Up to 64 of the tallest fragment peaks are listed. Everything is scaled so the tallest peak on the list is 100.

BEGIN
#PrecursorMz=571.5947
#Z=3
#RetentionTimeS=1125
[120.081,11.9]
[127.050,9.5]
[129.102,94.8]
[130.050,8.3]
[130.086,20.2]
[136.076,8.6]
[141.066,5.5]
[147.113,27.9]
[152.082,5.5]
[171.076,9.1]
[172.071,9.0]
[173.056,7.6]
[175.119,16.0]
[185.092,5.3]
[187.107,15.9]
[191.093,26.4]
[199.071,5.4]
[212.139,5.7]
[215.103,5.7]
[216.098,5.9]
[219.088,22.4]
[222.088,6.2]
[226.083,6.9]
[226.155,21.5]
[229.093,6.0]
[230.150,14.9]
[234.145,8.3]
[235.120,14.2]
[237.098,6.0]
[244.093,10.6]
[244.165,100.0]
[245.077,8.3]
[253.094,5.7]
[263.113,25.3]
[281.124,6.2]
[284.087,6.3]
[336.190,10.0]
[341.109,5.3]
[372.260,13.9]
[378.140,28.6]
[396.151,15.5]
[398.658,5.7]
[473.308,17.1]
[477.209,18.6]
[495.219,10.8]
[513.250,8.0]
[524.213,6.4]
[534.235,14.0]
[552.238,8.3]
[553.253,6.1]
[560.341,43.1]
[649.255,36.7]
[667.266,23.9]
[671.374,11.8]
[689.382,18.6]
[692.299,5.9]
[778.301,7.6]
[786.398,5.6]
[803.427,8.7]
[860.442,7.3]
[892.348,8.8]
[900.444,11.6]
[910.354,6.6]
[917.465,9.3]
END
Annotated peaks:
147.113	y1
244.165	y2
372.260	y3
473.308	y4
560.341	y5
689.382	y6
803.427	y7
860.442	y8
917.465	y9
281.124	b2
141.066	b2 2+
396.151	b3
495.219	b4
552.238	b5
667.266	b6
398.658	b7 2+
910.354	b9
129.102	y1-H2O
130.086	y1-NH3
226.155	y2-H2O
671.374	y6-H2O
336.190	y6-H2O 2+
786.398	y7-NH3
900.444	y9-NH3
263.113	b2-H2O
378.140	b3-H2O
477.209	b4-H2O
534.235	b5-H2O
649.255	b6-H2O
778.301	b7-H2O
892.348	b9-H2O
172.071	internal GN
173.056	internal GD
187.107	internal DV-CO
212.139	internal TK-H2O
215.103	internal DV
216.098	internal NE-CO
226.083	internal NE-H2O
229.093	internal GGN
230.150	internal TK
244.093	internal NE
245.077	internal DE
253.094	internal HD
What it could be:
- [Acetyl]-THDVGDEGGNESTKPK - 90%
PTMs: acetylation on the N-terminus
Chemical formula: C69H109N21O30
Calculated monoisotopic mass: 1711.7649 Da
Mass error: -1.5 ppm
Backbone bonds with an ion: 14 of 15
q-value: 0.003
Organism: Saccharomyces cerevisiae
Neutral mass: 1711.762 Da

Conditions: The sample was obtained from Saccharomyces cerevisiae. Experimental condition: material: purified Dot1p protein (gel band). Protein cleavage by trypsin. The mass spectrometer used for acquisition was Q Exactive HF.